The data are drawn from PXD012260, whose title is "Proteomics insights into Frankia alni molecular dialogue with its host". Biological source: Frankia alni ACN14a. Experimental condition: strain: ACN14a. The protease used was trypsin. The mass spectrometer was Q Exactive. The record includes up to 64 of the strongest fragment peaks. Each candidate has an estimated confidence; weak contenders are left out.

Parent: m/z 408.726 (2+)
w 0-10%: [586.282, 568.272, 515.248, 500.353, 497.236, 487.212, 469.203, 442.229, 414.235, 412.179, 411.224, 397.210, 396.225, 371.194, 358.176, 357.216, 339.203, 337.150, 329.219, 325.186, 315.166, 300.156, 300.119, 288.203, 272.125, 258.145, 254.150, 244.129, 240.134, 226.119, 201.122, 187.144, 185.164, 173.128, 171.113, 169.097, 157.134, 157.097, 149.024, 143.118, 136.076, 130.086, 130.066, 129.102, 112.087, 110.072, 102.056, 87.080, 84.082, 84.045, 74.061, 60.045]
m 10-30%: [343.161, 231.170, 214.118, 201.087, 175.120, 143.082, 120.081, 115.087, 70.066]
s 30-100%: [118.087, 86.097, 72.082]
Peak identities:
y1 118.087
y2 231.170
b2 143.082
b3 214.118
b4 343.161
b5 442.229
b7 586.282
y4-H2O 357.216
b7-H2O 568.272
a2 115.087
a4 315.166
a5 414.235
int(VG-CO) 129.102
int(VG) 157.097
int(SL-CO) 173.128
int(AE) 201.087
int(SL) 201.122
int(VGS-H2O) 226.119
int(GSL-H2O) 240.134
int(VGS) 244.129
int(GSL) 258.145
int(AAE) 272.125
int(AEV) 300.156
int(AAEV) 371.194
immonium S 60.045
immonium V 72.082
immonium E-H2O 84.045
immonium L/I 86.097
immonium E 102.056
Best hit: AAAEVGSLV
Confidence: confident
Modified residues: none
Calculated monoisotopic mass: 815.4389 Da
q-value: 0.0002